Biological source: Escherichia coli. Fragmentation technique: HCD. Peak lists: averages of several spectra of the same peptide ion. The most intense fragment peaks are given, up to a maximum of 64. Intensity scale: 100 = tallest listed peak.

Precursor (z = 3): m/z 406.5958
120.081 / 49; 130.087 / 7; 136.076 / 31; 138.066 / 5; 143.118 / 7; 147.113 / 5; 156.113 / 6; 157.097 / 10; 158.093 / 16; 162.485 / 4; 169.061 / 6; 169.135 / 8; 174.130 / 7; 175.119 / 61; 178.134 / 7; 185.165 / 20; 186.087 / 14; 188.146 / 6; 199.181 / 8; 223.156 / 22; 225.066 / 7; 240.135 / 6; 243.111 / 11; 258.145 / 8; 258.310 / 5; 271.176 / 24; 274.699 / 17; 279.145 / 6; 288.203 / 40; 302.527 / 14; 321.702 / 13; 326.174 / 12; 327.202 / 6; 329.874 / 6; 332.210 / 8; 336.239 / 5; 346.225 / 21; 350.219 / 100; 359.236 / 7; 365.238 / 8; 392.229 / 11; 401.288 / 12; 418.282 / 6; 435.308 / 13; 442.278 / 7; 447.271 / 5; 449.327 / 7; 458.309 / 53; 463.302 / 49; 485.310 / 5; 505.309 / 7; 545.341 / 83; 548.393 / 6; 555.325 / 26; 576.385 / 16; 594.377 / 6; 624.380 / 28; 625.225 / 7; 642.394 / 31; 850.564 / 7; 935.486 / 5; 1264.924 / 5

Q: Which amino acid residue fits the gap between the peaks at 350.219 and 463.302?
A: Gap of 113.083 observed, consistent with residue mass 113.084 for leucine or isoleucine (L/I).

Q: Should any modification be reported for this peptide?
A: No.

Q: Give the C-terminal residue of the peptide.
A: R = arginine.

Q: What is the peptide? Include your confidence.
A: VLHLIPSGILR
Estimated confidence: 99%

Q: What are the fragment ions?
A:
175.119 y(1) +R
288.203 y(2) +L
401.288 y(3) +I
458.309 y(4) +G
545.341 y(5) +S
642.394 y(6) +P
321.702 y(6)^2
350.219 b(3) +VLH
463.302 b(4) +L
576.385 b(5) +I
158.093 y(1)-NH3
271.176 y(2)-NH3
624.380 y(6)-H2O
332.210 b(3)-H2O
185.165 a(2)
435.308 a(4)
548.393 a(5)
240.135 int(SGI-H2O)
258.145 int(SGI)

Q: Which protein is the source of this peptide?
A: Adenylosuccinate synthetase (purA, P0A7D4), residues 52 to 62.

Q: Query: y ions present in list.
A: y1, y2, y3, y4, y5 and y6.

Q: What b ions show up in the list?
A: b3, b4 and b5.

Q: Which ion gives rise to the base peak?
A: m/z 350.219 represents b(3), namely the first 3 residues (VLH), charge 1+.